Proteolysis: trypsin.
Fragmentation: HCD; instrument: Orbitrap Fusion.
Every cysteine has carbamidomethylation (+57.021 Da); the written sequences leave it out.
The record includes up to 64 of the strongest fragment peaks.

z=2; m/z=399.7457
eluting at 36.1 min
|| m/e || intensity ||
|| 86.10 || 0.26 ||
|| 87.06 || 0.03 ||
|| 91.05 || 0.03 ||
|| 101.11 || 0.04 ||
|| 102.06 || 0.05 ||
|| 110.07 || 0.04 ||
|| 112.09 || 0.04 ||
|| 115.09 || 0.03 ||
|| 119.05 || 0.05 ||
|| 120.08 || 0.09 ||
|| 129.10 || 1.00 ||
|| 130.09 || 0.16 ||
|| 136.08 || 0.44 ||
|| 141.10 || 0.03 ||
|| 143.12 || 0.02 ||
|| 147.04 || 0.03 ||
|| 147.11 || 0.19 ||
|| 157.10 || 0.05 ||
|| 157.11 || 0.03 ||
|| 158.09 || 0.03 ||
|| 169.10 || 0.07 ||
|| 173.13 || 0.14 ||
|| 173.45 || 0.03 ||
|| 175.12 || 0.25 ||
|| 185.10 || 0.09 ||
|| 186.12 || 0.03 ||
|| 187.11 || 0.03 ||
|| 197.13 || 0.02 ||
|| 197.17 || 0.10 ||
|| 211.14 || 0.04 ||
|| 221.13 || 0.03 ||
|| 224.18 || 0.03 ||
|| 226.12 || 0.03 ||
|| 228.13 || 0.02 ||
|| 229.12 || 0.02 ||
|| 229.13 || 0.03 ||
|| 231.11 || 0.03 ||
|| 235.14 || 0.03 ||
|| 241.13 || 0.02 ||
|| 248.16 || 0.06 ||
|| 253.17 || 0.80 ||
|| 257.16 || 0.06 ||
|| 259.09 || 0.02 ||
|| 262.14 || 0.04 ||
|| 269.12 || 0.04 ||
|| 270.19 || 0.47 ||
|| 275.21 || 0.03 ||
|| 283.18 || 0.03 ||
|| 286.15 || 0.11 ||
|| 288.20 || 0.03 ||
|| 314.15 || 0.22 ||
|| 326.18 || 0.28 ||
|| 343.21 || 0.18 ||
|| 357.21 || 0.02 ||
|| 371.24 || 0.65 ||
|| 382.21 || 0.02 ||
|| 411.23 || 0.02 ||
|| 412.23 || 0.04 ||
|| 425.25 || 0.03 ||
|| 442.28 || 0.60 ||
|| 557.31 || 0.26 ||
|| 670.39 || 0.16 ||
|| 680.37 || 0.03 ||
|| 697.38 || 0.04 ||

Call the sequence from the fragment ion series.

Precursor m/z 399.7457, charge 2+, neutral mass 797.477 Da.

y series, read from the C-terminus, beginning at water plus a proton (19.018):
y1 175.12: +156.10 = R
y3 343.21: +168.09 = a gap consistent with A + P
y4 442.28: +99.07 = V
y5 557.31: +115.03 = D
y6 670.39: +113.08 = L/I
From: last y ion; to: whole peptide (MH+); difference: 128.09 = K

Putting the steps together: KLDV{168.09}R. This is not a full sequence. Read L as L or I.

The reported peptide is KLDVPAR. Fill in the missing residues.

- PA: calculated 168.090, observed 168.09
The peptide's calculated mass is 797.476 Da.

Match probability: 0.99
Fragment ions:
ion	m/z
L/I immonium	86.10
a1	101.11
R-NH3 immonium	112.09
y1-H2O	157.11
y1-NH3	158.09
y1	175.12
b2-H2O	224.18
y2-NH3	229.13
y3-NH3	326.18
y3	343.21
b3	357.21
y4-NH3	425.25
y4	442.28
y5	557.31
y6	670.39